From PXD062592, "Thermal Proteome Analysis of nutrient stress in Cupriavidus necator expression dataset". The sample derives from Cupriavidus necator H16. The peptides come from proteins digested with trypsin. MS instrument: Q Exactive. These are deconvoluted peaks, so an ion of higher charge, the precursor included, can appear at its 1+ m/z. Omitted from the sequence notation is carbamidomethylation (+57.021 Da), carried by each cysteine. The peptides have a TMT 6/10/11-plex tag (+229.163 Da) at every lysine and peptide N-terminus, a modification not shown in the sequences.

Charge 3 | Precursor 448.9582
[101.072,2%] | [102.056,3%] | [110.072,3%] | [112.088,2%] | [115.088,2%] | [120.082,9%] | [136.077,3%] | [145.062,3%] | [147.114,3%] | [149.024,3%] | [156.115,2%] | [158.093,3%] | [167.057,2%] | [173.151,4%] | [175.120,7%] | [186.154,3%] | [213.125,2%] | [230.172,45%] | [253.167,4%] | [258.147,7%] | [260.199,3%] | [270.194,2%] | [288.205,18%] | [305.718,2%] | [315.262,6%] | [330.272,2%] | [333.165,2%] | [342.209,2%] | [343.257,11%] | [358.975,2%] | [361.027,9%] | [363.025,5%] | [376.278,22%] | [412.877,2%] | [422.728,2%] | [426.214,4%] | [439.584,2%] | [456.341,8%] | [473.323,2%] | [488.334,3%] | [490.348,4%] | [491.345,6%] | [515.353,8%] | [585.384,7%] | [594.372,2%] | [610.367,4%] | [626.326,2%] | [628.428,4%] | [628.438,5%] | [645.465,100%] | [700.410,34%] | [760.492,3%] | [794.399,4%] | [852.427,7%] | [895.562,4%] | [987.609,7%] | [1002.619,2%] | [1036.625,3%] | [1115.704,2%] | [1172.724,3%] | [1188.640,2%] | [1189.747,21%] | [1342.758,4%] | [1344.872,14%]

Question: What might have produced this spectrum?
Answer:
  LLEDLRK	high, 95%

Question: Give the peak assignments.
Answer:
102.06 imm E
112.09 imm R-NH3
230.17 whole tag
270.19 internal LR
315.26 a(1)
343.26 b(1)
376.28 y(1)
456.34 b(2)
515.35 y(2)-NH3
585.38 b(3)
628.44 y(3)-NH3
645.47 y(3)
700.41 b(4)
760.49 y(4)
1002.62 y(6)
1344.87 prec

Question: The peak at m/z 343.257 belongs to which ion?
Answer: The ion at m/z 343.257 is b(1), corresponding to the first residue (L), charge 1+.

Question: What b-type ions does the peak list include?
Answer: b1, b2, b3 and b4.

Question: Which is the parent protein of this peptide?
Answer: Periplasmic chaperone PpiD (H16_A1499, Q0KBJ0), residues 301 to 307.

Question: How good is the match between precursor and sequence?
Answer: Theory gives m/z 448.9587; the error is then -1.1 ppm.